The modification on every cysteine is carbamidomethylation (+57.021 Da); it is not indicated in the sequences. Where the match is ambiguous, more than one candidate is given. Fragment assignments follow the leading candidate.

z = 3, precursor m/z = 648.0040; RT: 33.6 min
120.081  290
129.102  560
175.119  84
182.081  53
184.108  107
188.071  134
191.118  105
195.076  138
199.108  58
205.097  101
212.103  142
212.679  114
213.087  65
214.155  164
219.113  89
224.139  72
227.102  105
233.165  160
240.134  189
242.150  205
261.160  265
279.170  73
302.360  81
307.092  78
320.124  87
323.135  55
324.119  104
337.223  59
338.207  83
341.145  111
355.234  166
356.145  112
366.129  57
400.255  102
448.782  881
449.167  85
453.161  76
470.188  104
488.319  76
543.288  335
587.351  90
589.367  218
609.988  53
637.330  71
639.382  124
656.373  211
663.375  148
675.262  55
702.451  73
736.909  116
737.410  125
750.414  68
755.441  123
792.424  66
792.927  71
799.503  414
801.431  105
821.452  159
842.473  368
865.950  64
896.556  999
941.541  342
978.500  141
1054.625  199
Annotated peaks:
* 120.08 = F immonium
* 175.12 = y(1)
* 184.11 = a(2)
* 195.08 = b(2)-NH3
* 199.11 = int. PE-CO
* 205.10 = int. FG
* 212.10 = b(2)
* 227.10 = int. PE
* 320.12 = int. FGD
* 323.14 = b(3)-H2O
* 324.12 = b(3)-NH3
* 341.15 = b(3)
* 356.15 = int. PEE
* 400.26 = y(7)^2
* 448.78 = y(8)^2
* 449.17 = int. EFGD
* 453.16 = b(4)-NH3
* 470.19 = b(4)
* 488.32 = y(4)
* 589.37 = y(5)
* 609.99 = y(16)^3
* 663.38 = y(12)^2
* 675.26 = int. PEEFGD
* 702.45 = y(6)
* 736.91 = y(13)^2
* 737.41 = y(13)^2 M+1
* 792.42 = y(14)-H2O^2
* 792.93 = y(14)-H2O^2 M+1
* 799.50 = y(7)
* 801.43 = y(14)^2
* 865.95 = y(15)^2
* 896.56 = y(8)
Top candidate: NPEEFGDEKPPITSLIR
Probability: 99%
Modifications: none; Formula: C86H136N22O29; Mass error: +3.0 ppm; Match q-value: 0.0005; Measured neutral mass: 1940.990 Da

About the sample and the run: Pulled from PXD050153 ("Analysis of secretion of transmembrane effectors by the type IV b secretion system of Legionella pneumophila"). Taxon: Legionella pneumophila. The peptides come from proteins digested with trypsin. MS2 spectra: HCD, acquired on Q Exactive.